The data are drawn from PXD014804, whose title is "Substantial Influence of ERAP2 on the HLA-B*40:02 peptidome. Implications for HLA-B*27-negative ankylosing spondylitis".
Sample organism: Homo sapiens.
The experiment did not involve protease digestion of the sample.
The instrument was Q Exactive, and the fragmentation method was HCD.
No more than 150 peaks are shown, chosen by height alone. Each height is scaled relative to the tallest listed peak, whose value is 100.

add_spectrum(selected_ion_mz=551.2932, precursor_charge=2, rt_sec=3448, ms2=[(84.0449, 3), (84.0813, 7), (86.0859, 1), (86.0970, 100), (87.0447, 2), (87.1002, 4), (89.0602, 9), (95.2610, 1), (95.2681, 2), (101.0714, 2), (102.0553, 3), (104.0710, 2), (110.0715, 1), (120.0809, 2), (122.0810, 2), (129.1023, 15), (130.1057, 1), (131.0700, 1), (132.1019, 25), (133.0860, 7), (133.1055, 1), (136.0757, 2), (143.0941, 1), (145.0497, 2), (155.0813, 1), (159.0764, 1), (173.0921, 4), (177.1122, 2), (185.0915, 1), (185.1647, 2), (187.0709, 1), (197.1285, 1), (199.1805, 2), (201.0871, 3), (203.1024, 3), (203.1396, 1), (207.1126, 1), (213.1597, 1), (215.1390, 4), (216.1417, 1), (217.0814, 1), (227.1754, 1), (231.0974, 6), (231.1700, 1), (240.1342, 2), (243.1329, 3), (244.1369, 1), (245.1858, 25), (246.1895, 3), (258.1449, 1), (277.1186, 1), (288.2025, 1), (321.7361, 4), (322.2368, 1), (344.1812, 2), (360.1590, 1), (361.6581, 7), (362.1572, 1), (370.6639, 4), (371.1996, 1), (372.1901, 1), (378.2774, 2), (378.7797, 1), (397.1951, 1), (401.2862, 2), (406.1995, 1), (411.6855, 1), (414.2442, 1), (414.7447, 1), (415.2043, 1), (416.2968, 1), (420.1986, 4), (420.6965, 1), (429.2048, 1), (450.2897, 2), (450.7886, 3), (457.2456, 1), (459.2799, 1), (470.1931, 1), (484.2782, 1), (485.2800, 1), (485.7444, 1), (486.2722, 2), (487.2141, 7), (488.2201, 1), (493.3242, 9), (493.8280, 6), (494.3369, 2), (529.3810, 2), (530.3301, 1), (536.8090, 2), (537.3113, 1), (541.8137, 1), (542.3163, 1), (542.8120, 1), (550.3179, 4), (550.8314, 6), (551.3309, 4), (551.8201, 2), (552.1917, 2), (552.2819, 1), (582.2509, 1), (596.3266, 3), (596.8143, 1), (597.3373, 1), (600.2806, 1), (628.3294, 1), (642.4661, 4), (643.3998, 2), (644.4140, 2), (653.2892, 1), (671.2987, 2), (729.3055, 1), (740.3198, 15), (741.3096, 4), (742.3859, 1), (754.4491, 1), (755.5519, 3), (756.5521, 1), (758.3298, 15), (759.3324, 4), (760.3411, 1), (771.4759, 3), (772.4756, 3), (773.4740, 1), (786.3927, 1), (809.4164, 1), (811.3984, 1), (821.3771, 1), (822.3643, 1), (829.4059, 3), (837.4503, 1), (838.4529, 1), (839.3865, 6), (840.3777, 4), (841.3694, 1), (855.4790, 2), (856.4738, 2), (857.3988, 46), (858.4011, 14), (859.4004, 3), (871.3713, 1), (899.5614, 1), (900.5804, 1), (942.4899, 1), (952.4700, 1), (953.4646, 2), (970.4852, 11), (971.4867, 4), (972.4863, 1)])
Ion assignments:
132.10	y1
245.19	y2
258.14	b2
372.19	b3
487.21	b4
671.30	b6
758.33	b7
857.40	b8
429.20	b8++
970.49	b9
485.74	b9++
227.18	y2-H2O
240.13	b2-H2O
653.29	b6-H2O
740.32	b7-H2O
741.31	b7-NH3
370.66	b7-H2O++
839.39	b8-H2O
840.38	b8-NH3
420.20	b8-H2O++
952.47	b9-H2O
953.46	b9-NH3
829.41	a8
942.49	a9
185.09	int PS
185.16	int VL-CO
213.16	int VL
484.28	int PSSVL
84.04	imm(E-H2O)
84.08	imm(K-NH3)
86.10	imm(L/I)
102.06	imm(E)
87.10	imm(L/I) M+1
133.11	y1 M+1
246.19	y2 M+1
420.70	b8-H2O++ M+1
488.22	b4 M+1
759.33	b7 M+1
760.34	b7 M+2
858.40	b8 M+1
859.40	b8 M+2
971.49	b9 M+1
972.49	b9 M+2
Putative peptide: KENDPSSVLL
Reliability: 99%
Modifications: none
Elemental formula: C47H80N12O18
Precursor error: +0.4 ppm
Backbone bonds with an ion: 7 of 9
Protein: Ras-related protein Rab-34 (RAB34, Q9BZG1)
Species: Homo sapiens